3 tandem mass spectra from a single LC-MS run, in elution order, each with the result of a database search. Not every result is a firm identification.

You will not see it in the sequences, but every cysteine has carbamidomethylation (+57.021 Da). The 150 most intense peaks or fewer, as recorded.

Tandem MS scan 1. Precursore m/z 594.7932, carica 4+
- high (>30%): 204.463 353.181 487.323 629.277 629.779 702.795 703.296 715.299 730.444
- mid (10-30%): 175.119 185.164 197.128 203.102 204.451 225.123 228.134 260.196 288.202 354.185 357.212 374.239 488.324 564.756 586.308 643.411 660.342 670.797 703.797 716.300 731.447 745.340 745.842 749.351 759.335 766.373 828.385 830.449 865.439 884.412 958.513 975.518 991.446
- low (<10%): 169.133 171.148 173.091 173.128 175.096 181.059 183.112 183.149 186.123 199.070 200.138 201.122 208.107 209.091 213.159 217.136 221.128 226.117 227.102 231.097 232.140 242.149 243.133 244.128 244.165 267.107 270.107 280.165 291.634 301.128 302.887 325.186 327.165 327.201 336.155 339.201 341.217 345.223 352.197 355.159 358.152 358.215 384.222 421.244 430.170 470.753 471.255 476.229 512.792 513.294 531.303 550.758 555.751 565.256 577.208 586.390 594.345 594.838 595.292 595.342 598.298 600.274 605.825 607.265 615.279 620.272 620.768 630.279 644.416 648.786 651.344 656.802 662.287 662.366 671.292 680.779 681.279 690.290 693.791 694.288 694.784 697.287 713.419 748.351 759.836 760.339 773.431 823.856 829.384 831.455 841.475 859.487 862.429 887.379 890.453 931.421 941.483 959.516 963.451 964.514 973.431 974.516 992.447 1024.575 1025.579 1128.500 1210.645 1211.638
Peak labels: y2 at 260.196 | y3 at 374.239 | y4 at 487.323 | y4^2 at 244.165 | y5 at 586.390 | y6 at 643.411 | y7 at 730.444 | y8 at 859.487 | b5 at 600.274 | b6 at 715.299 | b6^2 at 358.152 | b7 at 828.385 | b8 at 991.446 | b9 at 1128.500 | b9^2 at 564.756 | b10^2 at 629.277 | b11^2 at 702.795 | b12^2 at 759.335 | b13^2 at 823.856 | y3-NH3 at 357.212 | y7-NH3 at 713.419 | y8-H2O at 841.475 | y8-H2O^2 at 421.244 | y13-NH3^2 at 766.373 | b5-H2O^2 at 291.634 | b6-H2O at 697.287 | b8-H2O at 973.431 | b9-H2O^2 at 555.751 | b10-H2O^2 at 620.272 | b11-H2O^2 at 693.791 | b15-NH3^2 at 887.379 | a8 at 963.451 | internal-VI-CO at 185.164 | internal-IN-CO at 200.138 | internal-VI at 213.159 | internal-IE-H2O at 225.123 | internal-SGV-H2O at 226.117 | internal-IN at 228.134 | internal-IE at 243.133 | internal-SGV at 244.128 | internal-HE at 267.107 | internal-YH at 301.128 | internal-VIN at 327.201 | internal-INL at 341.217 | internal-GVIN at 384.222 | internal-YHE at 430.170 | internal-YHEM[Oxidation] at 577.208 | y3-NH3 isotope at 358.215 | y4 isotope at 488.324 | b9^2 isotope at 565.256 | b10-H2O^2 isotope at 620.768 | b10^2 isotope at 629.779 | b10^2 2nd isotope at 630.279 | y6 isotope at 644.416 | b11-H2O^2 isotope at 694.288 | b11-H2O^2 2nd isotope at 694.784 | b11^2 isotope at 703.296 | b11^2 2nd isotope at 703.797 | b6 isotope at 716.300 | y7 isotope at 731.447 | b12^2 isotope at 759.836 | b12^2 2nd isotope at 760.339 | b7 isotope at 829.384 | b8 isotope at 992.447
Top hit: [Acetyl]-TREGNDLYHEM[Oxidation]IESGVINLK
Certainty: 70%

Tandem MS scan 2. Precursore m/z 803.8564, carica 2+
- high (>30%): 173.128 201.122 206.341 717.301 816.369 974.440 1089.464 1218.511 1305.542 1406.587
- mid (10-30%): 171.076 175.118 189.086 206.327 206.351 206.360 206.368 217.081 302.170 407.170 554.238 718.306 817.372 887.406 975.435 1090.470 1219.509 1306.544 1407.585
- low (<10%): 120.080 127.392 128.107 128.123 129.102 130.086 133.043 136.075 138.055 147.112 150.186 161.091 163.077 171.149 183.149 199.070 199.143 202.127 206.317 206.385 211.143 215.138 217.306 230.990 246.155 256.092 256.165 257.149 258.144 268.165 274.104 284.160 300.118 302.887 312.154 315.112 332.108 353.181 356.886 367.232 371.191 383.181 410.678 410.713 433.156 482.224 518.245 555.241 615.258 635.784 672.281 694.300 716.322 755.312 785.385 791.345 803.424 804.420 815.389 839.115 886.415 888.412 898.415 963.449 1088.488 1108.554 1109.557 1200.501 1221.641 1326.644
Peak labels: none
Top hit: unknown

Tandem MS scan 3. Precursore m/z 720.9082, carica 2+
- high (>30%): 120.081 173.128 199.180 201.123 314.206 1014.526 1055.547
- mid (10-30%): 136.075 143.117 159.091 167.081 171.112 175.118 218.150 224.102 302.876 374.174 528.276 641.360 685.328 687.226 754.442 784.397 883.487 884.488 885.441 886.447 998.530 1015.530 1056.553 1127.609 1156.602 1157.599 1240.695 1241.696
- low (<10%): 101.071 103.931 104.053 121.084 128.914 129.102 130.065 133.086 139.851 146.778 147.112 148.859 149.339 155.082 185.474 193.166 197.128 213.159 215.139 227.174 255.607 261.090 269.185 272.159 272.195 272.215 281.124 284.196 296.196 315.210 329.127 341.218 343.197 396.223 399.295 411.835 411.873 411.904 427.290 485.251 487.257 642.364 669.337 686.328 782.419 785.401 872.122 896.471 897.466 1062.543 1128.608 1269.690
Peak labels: y1 at 147.112 | y2 at 218.150 | y5 at 528.276 | y6 at 641.360 | y7 at 754.442 | y8 at 883.487 | y9 at 1014.526 | y10 at 1127.609 | y11 at 1240.695 | b2 at 201.123 | b3 at 314.206 | b4 at 427.290 | y1-H2O at 129.102 | y4-H2O at 396.223 | b3-H2O at 296.196 | a2 at 173.128 | a4 at 399.295 | internal-VA-CO at 143.117 | internal-VA at 171.112 | internal-LI-CO at 199.180 | internal-VL at 213.159 | internal-LI at 227.174 | internal-ME at 261.090 | internal-LIN at 341.218 | internal-IME at 374.174 | internal-LIME at 487.257 | Imm-M at 104.053 | b3 isotope at 315.210 | y6 isotope at 642.364 | y8 isotope at 884.488 | y9 isotope at 1015.530 | y10 isotope at 1128.608 | y11 isotope at 1241.696
Top hit: TVLIMELINN[Ammonia-loss]VAK
Certainty: 45%
Close rivals: TVLIMELIN[Ammonia-loss]NVAK (confidence 30%)
These differ only in where the modification sits.

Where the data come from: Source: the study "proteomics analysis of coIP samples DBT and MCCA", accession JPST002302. The biological material was derived from Mus musculus. Protease for the digest: trypsin. Fragmentation was carried out by HCD, with Q Exactive as the instrument.